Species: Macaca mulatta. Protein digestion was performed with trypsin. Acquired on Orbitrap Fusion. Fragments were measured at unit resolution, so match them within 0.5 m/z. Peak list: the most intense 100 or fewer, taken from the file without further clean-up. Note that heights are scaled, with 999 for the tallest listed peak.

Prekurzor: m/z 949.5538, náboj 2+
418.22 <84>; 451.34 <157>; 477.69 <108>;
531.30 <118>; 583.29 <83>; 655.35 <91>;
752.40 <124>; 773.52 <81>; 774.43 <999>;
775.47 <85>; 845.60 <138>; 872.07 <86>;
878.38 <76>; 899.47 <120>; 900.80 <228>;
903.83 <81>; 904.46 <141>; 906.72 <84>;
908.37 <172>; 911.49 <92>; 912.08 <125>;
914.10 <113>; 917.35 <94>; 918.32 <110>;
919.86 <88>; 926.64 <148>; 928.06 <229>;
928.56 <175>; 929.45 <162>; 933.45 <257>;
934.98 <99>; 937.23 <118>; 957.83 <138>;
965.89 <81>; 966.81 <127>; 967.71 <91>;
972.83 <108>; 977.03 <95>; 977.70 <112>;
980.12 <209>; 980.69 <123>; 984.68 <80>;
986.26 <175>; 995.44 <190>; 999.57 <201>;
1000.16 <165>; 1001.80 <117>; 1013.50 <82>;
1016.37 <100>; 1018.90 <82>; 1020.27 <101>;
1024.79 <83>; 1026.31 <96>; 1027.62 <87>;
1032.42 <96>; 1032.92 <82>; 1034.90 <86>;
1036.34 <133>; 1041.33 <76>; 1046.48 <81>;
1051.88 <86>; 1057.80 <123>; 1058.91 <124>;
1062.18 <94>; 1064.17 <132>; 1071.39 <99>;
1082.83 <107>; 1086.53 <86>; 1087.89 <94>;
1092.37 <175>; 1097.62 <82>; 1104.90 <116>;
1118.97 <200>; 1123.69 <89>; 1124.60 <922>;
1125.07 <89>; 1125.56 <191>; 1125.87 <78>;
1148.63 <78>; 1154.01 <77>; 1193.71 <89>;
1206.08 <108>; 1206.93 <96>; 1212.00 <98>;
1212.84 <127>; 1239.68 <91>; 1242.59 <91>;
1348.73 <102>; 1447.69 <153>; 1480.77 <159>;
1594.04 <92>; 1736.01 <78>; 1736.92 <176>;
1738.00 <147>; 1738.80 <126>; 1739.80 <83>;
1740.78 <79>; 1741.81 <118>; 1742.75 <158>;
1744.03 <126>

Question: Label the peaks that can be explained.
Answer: 451.34 is y1 +K[TMTpro], 752.40 is y4 +GLM, 899.47 is y5 +F, 1027.62 is y6 +Q, 1124.60 is y7 +P, 1239.68 is y8 +D, 1480.77 is y11 +LGA, 418.22 is b1 +[TMTpro]-I, 531.30 is b2 +L, 774.43 is b5 +GAD, 999.57 is b7 +PQ, 1447.69 is b11, 775.47 is b5 13C

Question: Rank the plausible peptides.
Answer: [TMTpro]-ILGADPQFGLMK[TMTpro] 0.99

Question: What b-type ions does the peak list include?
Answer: b1, b2, b5, b7 and b11.

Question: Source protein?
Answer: Serine/threonine-protein phosphatase CPPED1 (CPPED1, H9FWQ7), residues 36 to 47; the same sequence is also encoded elsewhere (other genes: 1).